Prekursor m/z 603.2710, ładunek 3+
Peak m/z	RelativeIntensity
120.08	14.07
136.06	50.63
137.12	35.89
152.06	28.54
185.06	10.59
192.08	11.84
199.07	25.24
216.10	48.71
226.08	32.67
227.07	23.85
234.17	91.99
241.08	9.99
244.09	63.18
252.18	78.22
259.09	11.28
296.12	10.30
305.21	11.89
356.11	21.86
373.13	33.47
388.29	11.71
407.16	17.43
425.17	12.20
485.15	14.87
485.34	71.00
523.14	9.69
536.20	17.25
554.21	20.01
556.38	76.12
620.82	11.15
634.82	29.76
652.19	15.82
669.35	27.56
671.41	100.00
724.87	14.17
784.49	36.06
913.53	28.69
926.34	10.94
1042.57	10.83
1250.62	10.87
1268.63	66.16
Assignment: NEEPS(ph)EEEIDAPK(+8)PK(+8)
Est. probability: 0.99
Lower-ranked matches: none
Modified residues: phosphorylation on S5, a heavy SILAC label on K13 and a heavy SILAC label on K15; Molecular formula: C60[13C]12H115N14[15N]4O33P; Precursor mass error: +0.9 ppm; Intensity explained: 71%; Cleavages seen: 10 of 14; Protein: Nucleolar RNA helicase 2 (DDX21, Q9NR30); Position in protein: 117-131; Organism: Homo sapiens; Precursor neutral mass: 1806.791 Da; Residues the ladder does not order: N1-E2, P4-E6, P14-K15
Fragment annotation:
mz,ion
137.12,y1-H2O
216.10,a2
226.08,b2-H2O
227.07,b2-NH3
234.17,y2-H2O
241.08,int(EE-H2O)
244.09,b2
252.18,y2
259.09,int(EE)
305.21,int(APK(+8))
356.11,b3-NH3
373.13,b3
388.29,y3
485.34,y4
523.14,int(EEPS(ph))
556.38,y5
620.82,y11-H3PO4++
652.19,int(PS(ph)EEE)
669.35,y12-H3PO4++
671.41,y6
784.49,y7
913.53,y8
926.34,b8-H3PO4
1042.57,y9

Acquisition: Sample organism: Homo sapiens. The peptides were measured on Orbitrap Fusion.